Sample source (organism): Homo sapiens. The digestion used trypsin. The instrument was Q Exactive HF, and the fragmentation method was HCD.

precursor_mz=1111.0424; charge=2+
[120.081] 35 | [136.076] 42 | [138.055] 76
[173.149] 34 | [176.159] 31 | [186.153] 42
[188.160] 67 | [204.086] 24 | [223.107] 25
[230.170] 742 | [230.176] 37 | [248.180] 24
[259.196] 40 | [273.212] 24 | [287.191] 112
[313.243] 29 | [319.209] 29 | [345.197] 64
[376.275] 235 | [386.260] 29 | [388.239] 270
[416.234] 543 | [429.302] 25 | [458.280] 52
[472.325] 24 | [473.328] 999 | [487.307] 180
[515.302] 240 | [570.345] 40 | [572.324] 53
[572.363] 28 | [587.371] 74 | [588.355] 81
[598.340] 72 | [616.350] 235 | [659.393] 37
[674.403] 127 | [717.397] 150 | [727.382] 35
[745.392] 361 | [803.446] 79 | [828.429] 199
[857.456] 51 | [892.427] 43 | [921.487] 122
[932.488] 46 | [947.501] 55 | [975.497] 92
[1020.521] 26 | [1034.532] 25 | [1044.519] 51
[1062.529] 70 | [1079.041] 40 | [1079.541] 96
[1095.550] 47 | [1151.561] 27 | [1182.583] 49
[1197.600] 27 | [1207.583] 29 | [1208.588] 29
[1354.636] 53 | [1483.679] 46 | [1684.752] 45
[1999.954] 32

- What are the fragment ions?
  {"imm. F": 120.081, "imm. Y": 136.076, "whole tag": 230.170, "a1": 259.196, "b1": 287.191, "y1": 376.275, "a2": 388.239, "b2": 416.234, "y2": 473.328, "a3": 487.307, "b3": 515.302, "y3-NH3": 570.345, "y3": 587.371, "a4": 588.355, "b4-H2O": 598.340, "b4": 616.350, "y4": 674.403, "a5": 717.397, "b5-H2O": 727.382, "b5": 745.392, "y5": 803.446, "b6-CH4SO": 828.429, "b6": 892.427, "y6": 932.488, "b7-CH4SO": 975.497, "b8-CH4SO": 1062.529, "p-CH4SO^2": 1079.041, "p-CH4SO^2+i": 1079.541, "y7": 1095.550, "y8": 1182.583, "b10-CH4SO": 1354.636, "b11-CH4SO": 1483.679, "b13-CH4SO": 1684.752}

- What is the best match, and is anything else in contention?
  1) [TMT6plex]-GEVTEM[Oxidation]FSYEESNPK[TMT6plex] | 99%